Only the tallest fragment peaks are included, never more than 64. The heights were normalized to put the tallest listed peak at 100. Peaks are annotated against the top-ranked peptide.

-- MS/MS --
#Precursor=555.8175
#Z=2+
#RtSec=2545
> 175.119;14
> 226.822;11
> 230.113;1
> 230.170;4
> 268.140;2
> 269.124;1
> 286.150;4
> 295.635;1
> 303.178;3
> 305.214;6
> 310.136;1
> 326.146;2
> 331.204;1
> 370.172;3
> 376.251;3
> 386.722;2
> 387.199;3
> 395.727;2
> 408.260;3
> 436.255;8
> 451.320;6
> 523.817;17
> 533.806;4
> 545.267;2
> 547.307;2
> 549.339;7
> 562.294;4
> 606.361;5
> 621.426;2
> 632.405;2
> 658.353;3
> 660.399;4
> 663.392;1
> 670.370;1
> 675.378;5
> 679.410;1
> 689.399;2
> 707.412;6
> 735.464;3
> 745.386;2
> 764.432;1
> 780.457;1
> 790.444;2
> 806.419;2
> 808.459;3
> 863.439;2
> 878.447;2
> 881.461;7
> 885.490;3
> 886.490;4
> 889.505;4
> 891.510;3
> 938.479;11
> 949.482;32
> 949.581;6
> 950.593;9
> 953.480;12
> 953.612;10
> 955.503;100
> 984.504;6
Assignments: y1 175.119; y2 303.178; y5 562.294; y6 675.378; b1 436.255; b2 549.339; b3 606.361; b4 707.412; b5 808.459; y2-NH3 286.150; y3-NH3 387.199; y5-NH3 545.267; y6-NH3 658.353; b4-H2O 689.399; b5-H2O 790.444; a1 408.260; a4 679.410; a5 780.457; parent-NH3++ 547.307; intact tag 305.214
Putative IDs:
#1 (tmtpro)-MLGTTQR, very strong
Mods: a TMTpro tag on the N-terminus | Theoretical neutral mass: 1109.6188 Da | Error: +1.5 ppm | Explained intensity: 22% | Cleavages seen: 6 of 6 | Neutral mass: 1109.620 Da

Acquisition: The proteins had been digested by trypsin. These spectra were measured on Orbitrap Fusion Lumos.